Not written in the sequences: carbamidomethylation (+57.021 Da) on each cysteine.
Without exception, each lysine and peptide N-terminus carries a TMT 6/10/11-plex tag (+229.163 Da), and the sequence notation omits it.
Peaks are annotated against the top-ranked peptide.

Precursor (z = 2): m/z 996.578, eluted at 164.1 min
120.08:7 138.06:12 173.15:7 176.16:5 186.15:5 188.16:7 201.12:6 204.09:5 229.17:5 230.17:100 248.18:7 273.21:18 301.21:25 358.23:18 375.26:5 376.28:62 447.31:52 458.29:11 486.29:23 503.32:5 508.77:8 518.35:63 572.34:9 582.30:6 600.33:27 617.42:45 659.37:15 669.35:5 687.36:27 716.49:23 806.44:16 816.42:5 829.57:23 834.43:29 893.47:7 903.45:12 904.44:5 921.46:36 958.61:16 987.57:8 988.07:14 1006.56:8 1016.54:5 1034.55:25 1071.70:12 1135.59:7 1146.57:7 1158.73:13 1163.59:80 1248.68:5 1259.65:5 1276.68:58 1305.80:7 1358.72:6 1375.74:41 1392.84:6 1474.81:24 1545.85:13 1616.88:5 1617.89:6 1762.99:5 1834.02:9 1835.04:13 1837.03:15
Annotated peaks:
immonium F	120.08
internal SL	201.12
whole tag	230.17
a1	273.21
b1	301.21
b2	358.23
y1	376.28
y2	447.31
a3	458.29
b3	486.29
y3	518.35
a4	572.34
b4	600.33
y4	617.42
a5	659.37
b5-H2O	669.35
b5	687.36
y5	716.49
a6	806.44
b6-H2O	816.42
y6	829.57
b6	834.43
a7	893.47
b7-H2O	903.45
b7-NH3	904.44
b7	921.46
y7	958.61
parent-H2O 2+	987.57
parent-NH3 2+	988.07
a8	1006.56
b8-H2O	1016.54
b8	1034.55
y8	1071.70
a9	1135.59
b9-NH3	1146.57
y9	1158.73
b9	1163.59
a10	1248.68
b10-NH3	1259.65
b10	1276.68
y10	1305.80
b11-NH3	1358.72
b11	1375.74
y11	1392.84
b12	1474.81
b13	1545.85
b14	1616.88
b14 13C	1617.89
Proposed peptide: AGQNSFSLELVVAAK (prob. 99%)
Calculated monoisotopic mass: 1991.1457 Da
Explained intensity: 90%
Protein match: Palladin (PALLD, Q8WX93)
Residues: 1214-1228

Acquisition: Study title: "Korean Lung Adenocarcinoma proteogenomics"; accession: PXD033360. Organism of origin: Homo sapiens. Recorded for this sample: material: lung tissue; clinical group: never-smoker lung adenocarcinoma without EGFR or ALK alteration; extract: tryptic peptides, high-pH reversed-phase fraction, global proteome; fraction: 11. The proteins had been digested by trypsin. Peptides were fragmented with HCD and the spectra were recorded on Q Exactive.